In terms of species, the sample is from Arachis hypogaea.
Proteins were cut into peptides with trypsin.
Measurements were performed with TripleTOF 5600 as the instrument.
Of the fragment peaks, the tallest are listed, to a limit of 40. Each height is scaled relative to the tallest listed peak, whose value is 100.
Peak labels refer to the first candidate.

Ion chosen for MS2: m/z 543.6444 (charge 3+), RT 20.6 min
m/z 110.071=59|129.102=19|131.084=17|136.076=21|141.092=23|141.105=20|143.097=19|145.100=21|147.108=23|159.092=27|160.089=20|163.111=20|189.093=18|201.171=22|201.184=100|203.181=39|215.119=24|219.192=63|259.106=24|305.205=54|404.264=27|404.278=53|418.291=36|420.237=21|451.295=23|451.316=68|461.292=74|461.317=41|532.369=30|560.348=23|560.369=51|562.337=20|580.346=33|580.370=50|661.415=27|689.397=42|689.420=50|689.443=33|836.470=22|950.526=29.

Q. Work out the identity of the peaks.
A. b1 at 404.278, y1 at 451.316, b2 at 461.292, a3 at 532.369, b3 at 560.369, y2-H2O at 562.337, y2 at 580.370, y3-H2O at 661.415, b4 at 689.420, b5 at 836.470, b6 at 950.526

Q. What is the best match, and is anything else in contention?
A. [+304.2054]-VGVEFNVEK[+304.2054] (confidence 99%)

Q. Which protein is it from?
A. beta-galactosidase (Ahy_B08g090863, A0A444Y0S2), residues 944 to 952 (not unique: other genes encoding it, 1).

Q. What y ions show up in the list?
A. y1 and y2.

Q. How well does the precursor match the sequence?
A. Expected m/z 543.6538; deviation -17.2 ppm.

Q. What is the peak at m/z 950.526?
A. The identity of the m/z 950.526 peak is b6: the first 6 residues (VGVEFN), charge 1+.